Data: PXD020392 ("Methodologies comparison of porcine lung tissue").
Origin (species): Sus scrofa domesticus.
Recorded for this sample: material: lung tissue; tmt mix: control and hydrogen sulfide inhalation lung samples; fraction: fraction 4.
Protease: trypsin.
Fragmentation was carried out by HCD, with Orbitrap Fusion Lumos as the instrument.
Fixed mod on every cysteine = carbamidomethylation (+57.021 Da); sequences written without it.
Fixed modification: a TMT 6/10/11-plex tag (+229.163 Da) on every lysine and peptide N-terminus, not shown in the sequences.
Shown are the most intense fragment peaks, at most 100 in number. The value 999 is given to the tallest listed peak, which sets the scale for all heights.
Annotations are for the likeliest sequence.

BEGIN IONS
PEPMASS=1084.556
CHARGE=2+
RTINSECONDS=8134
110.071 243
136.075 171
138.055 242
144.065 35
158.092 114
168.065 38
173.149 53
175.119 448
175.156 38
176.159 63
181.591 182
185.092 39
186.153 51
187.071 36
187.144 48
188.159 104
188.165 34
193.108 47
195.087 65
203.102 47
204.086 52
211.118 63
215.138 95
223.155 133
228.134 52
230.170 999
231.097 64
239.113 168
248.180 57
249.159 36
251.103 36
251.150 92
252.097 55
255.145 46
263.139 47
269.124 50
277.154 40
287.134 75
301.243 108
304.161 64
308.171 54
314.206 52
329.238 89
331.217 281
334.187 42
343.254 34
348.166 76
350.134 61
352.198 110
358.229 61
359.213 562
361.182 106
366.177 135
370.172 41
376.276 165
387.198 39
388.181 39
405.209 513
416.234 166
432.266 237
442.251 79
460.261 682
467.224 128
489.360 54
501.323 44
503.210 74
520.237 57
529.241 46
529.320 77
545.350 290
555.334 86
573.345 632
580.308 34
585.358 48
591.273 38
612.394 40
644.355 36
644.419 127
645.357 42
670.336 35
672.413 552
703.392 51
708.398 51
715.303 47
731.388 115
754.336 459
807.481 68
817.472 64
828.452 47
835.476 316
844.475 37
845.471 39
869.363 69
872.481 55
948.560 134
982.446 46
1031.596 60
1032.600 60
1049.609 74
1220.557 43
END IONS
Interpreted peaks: y1 at 175.119, y2 at 304.161, y3 at 405.209, y4 at 520.237, y5 at 591.273, y6 at 754.336, y7 at 869.363, y8 at 982.446, y10 at 1220.557, b1 at 359.213, b2 at 460.261, b3 at 573.345, b4 at 672.413, b5 at 835.476, b6 at 948.560, b7 at 1049.609, y1-17 at 158.092, y2-17 at 287.134, y3-18 at 387.198, y3-17 at 388.181, y4-17 at 503.210, b2-18 at 442.251, b3-18 at 555.334, b5-18 at 817.472, b7-18 at 1031.596, a1 at 331.217, a2 at 432.266, a3 at 545.350, a4 at 644.419, a5 at 807.481, internal-AD at 187.071, internal-TL-28 at 187.144, internal-TE-28 at 203.102, internal-TH-28 at 211.118, internal-TL at 215.138, internal-HL-28 at 223.155, internal-TE at 231.097, internal-TH at 239.113, internal-YL-28 at 249.159, internal-HL at 251.150, internal-VY at 263.139, internal-YL at 277.154, internal-TLV at 314.206, internal-LTH-18 at 334.187, internal-DYA at 350.134, internal-LTH at 352.198, internal-HLD at 366.177, internal-THLD at 467.224, internal-HLDY at 529.241, imm(H) at 110.071, imm(Y) at 136.075, whole tag at 230.170, b7-18 M+1 at 1032.600
Leading candidate: ETLVYLTHLDYADTER (firm)
Modifications: only the fixed ones
Chemical formula: C94[13C]4H151N22[15N]O32
Intensity explained: 75%
Source protein: Exportin-1 (XPO1, A0A218PI30)
Measured neutral mass: 2167.097 Da